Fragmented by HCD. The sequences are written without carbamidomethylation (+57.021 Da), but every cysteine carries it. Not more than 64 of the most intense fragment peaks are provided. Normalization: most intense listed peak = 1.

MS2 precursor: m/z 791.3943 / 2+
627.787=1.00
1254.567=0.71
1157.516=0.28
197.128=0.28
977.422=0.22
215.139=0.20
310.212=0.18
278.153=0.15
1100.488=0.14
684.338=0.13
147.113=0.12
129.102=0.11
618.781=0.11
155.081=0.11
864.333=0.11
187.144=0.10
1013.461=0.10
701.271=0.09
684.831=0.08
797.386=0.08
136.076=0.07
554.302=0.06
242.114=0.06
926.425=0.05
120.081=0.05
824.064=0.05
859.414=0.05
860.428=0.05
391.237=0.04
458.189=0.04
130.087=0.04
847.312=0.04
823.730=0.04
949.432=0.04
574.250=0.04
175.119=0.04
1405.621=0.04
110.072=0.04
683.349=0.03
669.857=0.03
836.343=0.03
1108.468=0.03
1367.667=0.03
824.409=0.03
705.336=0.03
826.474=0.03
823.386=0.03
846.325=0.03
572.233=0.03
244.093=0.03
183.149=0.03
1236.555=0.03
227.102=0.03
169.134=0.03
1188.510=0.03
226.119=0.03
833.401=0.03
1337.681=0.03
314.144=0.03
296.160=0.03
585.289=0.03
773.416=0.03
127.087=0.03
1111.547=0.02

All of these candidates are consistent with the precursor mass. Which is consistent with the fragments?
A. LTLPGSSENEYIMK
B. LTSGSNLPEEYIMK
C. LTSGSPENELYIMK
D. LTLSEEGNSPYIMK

A, sequence LTLPGSSENEYIMK. Matching b and y ions: 13 for A, 8 for B, 7 for C and 9 for D.

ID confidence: firm, 99%
Assignments: internal PG-CO 127.087 | y1-H2O 129.102 | y1-NH3 130.087 | immonium Y 136.076 | y1 147.113 | internal PG 155.081 | a2 187.144 | b2-H2O 197.128 | b2 215.139 | internal PGS 242.114 | internal EN 244.093 | y2 278.153 | b3-H2O 310.212 | y3 391.237 | internal PGSSE 458.189 | y4 554.302 | internal PGSSEN 572.233 | y11-H2O++ 618.781 | y11++ 627.787 | y5 683.349 | y6 797.386 | y7 926.425 | y8 1013.461 | y9 1100.488 | y10 1157.516 | y11-H2O 1236.555 | y11 1254.567